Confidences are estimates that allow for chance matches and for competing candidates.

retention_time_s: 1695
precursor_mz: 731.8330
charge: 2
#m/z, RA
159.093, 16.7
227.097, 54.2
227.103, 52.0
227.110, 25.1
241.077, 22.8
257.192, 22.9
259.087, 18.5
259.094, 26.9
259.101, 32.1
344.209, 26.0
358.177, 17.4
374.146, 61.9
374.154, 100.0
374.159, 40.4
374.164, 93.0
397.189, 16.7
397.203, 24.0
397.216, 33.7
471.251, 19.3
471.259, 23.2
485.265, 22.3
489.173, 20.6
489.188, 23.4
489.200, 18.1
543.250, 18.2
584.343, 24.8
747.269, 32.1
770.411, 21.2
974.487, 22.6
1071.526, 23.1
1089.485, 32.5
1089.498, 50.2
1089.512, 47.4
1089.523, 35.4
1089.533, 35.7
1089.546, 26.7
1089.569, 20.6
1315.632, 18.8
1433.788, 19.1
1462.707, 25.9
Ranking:
1) NKDLLTCWDPEE | firm, 99%
PTMs: none | Formula: C63H95N15O23S | Theoretical neutral mass: 1461.6446 Da | Cleavages seen: 6 of 11 | Protein: HLA class II histocompatibility antigen, DM beta chain (HLA-DMB, P28068) | Measured neutral mass: 1461.651 Da | Residues whose order the peaks leave open: N1-D3, T6-W8, P10-E11
Annotated peaks:
374.154,y3
489.188,y4
358.177,b3
471.259,b4
584.343,b5
974.487,b8
1089.498,b9
1315.632,b11
259.094,y2-H2O
770.411,b7-H2O
1071.526,b9-H2O
159.093,imm(W)

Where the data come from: This one is from Homo sapiens. Recorded for this sample: run type: fraction series; strain: IHW09060; material: HLA-homozygous B lymphoblastoid cells; medium: RPMI with 15% fetal bovine serum and sodium pyruvate; extract: HLA-DQ-bound peptides (SPVL3 antibody affinity eluate); fraction: RP-HPLC fraction 23. The workflow contained no protease digestion step. The instrument in this experiment was TripleTOF 5600.